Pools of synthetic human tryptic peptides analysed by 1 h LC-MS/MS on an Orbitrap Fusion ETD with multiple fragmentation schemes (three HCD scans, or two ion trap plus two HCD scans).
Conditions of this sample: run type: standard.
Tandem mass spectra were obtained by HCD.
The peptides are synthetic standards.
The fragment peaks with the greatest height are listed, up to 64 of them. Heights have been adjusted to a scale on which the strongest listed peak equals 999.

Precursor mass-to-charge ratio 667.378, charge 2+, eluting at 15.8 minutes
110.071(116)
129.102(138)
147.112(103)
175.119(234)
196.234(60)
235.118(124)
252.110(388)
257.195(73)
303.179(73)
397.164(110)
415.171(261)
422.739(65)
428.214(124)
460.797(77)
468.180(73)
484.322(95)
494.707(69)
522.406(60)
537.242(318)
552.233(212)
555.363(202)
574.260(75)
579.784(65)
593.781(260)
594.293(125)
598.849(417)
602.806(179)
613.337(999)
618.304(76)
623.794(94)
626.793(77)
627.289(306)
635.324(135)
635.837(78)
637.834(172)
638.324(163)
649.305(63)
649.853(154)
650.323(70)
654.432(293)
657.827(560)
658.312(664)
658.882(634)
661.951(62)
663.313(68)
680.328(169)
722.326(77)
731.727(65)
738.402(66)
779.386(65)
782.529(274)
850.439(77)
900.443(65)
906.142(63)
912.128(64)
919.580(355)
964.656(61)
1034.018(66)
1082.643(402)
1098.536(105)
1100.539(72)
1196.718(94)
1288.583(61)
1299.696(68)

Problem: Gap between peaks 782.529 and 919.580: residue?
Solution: Here the gap is 137.051, a match for histidine (H) with its residue mass of 137.059.

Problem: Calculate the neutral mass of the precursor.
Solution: 1332.741 Da, from (m/z − 1.00728) × 2.

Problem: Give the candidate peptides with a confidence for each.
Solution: HNYHKVAPLVR, secure

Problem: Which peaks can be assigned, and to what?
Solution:
175.119,y1+
484.322,y4+
555.363,y5+
654.432,y6+
782.529,y7+
919.580,y8+
1082.643,y9+
598.849,y10++
252.110,b2+
415.171,b3+
552.233,b4+
680.328,b5+
779.386,b6+
850.439,b7+
397.164,b3-H2O+
110.071,imm. H

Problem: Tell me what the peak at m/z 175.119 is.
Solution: The ion y1+ gives the peak at m/z 175.119; it corresponds to the last residue (R), charge 1+.